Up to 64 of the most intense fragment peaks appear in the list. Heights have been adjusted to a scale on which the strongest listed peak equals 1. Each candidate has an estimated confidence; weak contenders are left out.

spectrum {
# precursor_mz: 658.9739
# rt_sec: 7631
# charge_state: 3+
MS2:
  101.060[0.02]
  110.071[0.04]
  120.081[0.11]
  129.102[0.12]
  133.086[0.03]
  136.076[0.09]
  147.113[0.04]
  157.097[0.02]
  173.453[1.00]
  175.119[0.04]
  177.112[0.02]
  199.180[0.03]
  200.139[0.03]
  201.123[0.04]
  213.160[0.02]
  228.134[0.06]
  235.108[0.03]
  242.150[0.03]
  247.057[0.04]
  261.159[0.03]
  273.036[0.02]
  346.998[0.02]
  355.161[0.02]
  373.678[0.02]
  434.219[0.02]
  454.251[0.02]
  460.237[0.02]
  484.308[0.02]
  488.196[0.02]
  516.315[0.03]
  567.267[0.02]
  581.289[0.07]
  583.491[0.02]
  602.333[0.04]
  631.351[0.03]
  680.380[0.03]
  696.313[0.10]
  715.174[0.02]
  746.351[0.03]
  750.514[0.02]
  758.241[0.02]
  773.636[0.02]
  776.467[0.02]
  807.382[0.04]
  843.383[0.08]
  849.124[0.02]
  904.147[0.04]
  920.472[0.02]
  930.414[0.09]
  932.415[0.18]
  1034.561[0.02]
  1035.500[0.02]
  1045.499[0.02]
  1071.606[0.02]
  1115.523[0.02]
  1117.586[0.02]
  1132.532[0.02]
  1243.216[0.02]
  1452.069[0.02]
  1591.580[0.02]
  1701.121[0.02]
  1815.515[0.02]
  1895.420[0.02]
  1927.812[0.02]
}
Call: IRETMDADLSFDFVC(+57.02)R
Estimated confidence: confident, 99%
PTMs: carbamidomethylation on C15
Chemical formula: C84H131N23O28S2
Calculated monoisotopic mass: 1973.8975 Da
Mass error: +1.2 ppm
Cleavages seen: 8 of 15
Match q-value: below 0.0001
Protein: Fumarate reductase iron-sulfur subunit (frdB, A0AA86ALI7)
Taxon: Sulfurospirillum multivorans
Neutral mass: 1973.900 Da
Residues whose order the peaks leave open: I1-D6, A7-D8, V14-C15
Peak labels: 120.081: immonium F, 175.119: y1, 373.678: b6++, 434.219: y3, 581.289: y4, 696.313: y5, 746.351: b6, 843.383: y6, 930.414: y7, 932.415: b8, 1045.499: b9, 1132.532: b10

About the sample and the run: Species listed for the study: Sulfurospirillum multivorans and Sulfurospirillum cavolei NBRC 109482. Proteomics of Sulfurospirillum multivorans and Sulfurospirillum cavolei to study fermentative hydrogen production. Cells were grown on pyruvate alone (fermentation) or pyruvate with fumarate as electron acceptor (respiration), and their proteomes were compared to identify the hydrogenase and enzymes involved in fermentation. The sample: material: cells; extract: crude extract, short SDS gel cleanup. Cleavage enzyme: trypsin. Acquired on Orbitrap Fusion with HCD.